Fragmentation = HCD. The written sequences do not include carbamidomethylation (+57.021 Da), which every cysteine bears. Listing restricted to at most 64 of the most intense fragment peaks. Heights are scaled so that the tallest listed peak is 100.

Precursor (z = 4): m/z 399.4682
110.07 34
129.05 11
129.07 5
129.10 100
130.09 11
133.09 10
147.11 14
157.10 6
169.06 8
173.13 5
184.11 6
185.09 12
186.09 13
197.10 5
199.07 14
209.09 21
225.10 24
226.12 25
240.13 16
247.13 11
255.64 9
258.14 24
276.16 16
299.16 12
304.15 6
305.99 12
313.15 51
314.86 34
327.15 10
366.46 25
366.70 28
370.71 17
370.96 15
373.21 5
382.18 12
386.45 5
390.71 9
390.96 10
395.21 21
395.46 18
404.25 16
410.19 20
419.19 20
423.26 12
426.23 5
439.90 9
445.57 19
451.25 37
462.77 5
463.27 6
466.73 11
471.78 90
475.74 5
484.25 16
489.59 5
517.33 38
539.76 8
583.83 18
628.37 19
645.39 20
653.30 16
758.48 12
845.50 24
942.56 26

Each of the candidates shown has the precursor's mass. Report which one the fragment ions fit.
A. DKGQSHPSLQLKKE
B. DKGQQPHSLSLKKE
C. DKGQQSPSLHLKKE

A fits best. Ion types: b and y; matched: 17 for A, 6 for B and 6 for C.

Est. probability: 98%
Assigned peaks:
y8++	471.78
y4	517.33
y12+++	451.25
imm. H	110.07
y8+++	314.86
y8	942.56
b2-H2O	226.12
internal SH	225.10
y2-H2O	258.14
y7	845.50
precursor-NH3++++	395.21
b8++	419.19
b8-H2O++	410.19
y5	645.39
y5-NH3	628.37
precursor-NH3++++ isotope	395.46
y10++	583.83
y13++++	370.71
y3	404.25
b6	653.30
y2	276.16
y13++++ isotope	370.96
internal GQ	186.09
y7++	423.26
internal PS	185.09
y6	758.48
b9-H2O++	466.73
b6++	327.15
b10++	539.76
internal PS-CO	157.10
y8-NH3++	463.27
internal SH-CO	197.10
internal PSLQ	426.23
b9++	475.74
y8-H2O++	462.77